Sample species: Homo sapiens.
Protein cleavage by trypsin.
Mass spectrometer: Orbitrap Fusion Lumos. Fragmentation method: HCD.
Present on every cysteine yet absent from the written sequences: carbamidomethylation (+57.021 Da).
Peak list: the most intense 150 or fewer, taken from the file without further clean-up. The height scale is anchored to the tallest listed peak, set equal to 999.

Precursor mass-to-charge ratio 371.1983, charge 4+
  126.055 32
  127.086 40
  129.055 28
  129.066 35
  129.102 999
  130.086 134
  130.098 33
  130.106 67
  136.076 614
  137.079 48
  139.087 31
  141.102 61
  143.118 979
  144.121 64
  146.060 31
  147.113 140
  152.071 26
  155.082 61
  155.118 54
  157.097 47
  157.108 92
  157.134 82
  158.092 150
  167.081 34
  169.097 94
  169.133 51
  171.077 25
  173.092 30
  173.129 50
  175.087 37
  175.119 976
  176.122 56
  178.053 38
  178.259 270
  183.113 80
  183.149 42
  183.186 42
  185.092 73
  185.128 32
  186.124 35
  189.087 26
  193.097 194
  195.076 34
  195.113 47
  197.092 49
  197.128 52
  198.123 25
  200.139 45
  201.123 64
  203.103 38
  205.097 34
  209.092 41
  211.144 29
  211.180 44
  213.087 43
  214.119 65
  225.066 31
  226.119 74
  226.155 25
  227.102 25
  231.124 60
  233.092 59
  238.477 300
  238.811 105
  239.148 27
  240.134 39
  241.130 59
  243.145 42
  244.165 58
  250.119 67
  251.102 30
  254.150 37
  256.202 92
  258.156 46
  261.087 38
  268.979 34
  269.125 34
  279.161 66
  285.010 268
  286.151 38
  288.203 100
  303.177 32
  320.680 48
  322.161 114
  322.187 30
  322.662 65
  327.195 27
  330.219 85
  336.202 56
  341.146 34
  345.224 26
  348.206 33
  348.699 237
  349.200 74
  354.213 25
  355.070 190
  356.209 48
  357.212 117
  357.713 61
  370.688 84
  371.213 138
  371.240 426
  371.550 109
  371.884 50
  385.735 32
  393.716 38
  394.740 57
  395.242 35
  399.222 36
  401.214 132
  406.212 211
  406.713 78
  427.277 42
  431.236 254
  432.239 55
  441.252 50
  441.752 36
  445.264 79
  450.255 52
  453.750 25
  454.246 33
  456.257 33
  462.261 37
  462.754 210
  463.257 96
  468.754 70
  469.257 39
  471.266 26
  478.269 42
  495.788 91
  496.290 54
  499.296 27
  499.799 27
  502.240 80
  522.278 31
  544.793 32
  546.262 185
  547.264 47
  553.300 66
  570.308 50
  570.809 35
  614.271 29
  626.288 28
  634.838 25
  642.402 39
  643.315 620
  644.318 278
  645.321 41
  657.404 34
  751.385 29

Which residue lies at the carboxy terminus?
The residue is arginine (R).

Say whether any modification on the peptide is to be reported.
No, none to report.

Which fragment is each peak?
175.12 y1 +R, 330.22 y5^2, 394.74 y6^2 +E, 445.26 y7^2 +T, 495.79 y8^2 +T, 553.30 y9^2 +D, 634.84 y10^2 +Y, 214.12 b2 +VN, 157.11 y1-18, 158.09 y1-17, 427.28 y3-17, 642.40 y5-17, 385.74 y6-18^2, 544.79 y9-17^2, 197.09 b2-17, 186.12 a2, 136.08 imm. Y, 137.08 imm. Y M+1, 176.12 y1 M+1, 395.24 y6^2 M+1, 496.29 y8^2 M+1

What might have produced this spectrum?
1) VNYDTTESKLRR [0.99]

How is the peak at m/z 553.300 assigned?
The peak at m/z 553.300 belongs to y9^2, i.e. the last 9 residues (DTTESKLRR), charge 2+.

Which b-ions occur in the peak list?
b2.

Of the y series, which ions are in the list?
y1, y5, y6, y7, y8, y9 and y10.